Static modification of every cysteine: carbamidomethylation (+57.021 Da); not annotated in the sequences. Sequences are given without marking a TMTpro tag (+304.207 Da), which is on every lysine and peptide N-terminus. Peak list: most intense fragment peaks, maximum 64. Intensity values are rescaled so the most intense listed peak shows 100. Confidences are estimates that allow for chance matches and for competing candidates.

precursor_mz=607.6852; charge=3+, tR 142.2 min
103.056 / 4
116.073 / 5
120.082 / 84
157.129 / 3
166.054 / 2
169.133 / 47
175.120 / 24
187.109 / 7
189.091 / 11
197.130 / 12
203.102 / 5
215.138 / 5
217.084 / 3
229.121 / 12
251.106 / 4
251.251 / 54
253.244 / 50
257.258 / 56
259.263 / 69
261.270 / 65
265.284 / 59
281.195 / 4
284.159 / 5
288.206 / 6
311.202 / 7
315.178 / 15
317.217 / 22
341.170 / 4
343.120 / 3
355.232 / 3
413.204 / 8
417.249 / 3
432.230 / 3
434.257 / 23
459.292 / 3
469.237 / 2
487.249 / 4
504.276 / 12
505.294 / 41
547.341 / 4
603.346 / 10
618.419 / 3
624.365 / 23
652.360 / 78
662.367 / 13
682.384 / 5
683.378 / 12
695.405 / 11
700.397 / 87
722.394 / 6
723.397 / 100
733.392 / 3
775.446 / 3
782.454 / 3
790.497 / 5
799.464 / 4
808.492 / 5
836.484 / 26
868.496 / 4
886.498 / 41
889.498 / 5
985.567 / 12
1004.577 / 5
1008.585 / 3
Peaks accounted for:
- b4, 723.397
- y6, 700.397
- immonium F, 120.082
- b3, 652.360
- int VP-28, 169.133
- y8, 886.498
- b2, 505.294
- b5, 836.484
- y1, 175.120
- a3, 624.365
- b1, 434.257
- y6-17, 683.378
- y4, 504.276
- int VP, 197.130
- y9, 985.567
- a4, 695.405
- y5, 603.346
- int PVSE, 413.204
- int VS, 187.109
- y2, 288.206
- b7-18, 1004.577
- a5, 808.492
- y6-18, 682.384
- int SVP, 284.159
- y7, 799.464
- y4-17, 487.249
- y8-18, 868.496
- int SE, 217.084
- y3, 417.249
Best match: EAFAIVSVPVSEIR 99%
Mods: only the fixed ones; Theoretical neutral mass: 1820.0368 Da; Share of listed intensity explained: 58%; Bonds covered: 13 of 13; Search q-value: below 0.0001; Measured neutral mass: 1820.034 Da

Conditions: The sample analysed here came from Cricetulus griseus. Conditions of this sample: run type: fraction series; strain: CHO-K1 GS; material: cells; extract: tryptic peptides, high pH reversed-phase fraction; fraction: fraction 3. The peptides result from digestion with trypsin. Instrument for these spectra: timsTOF Pro.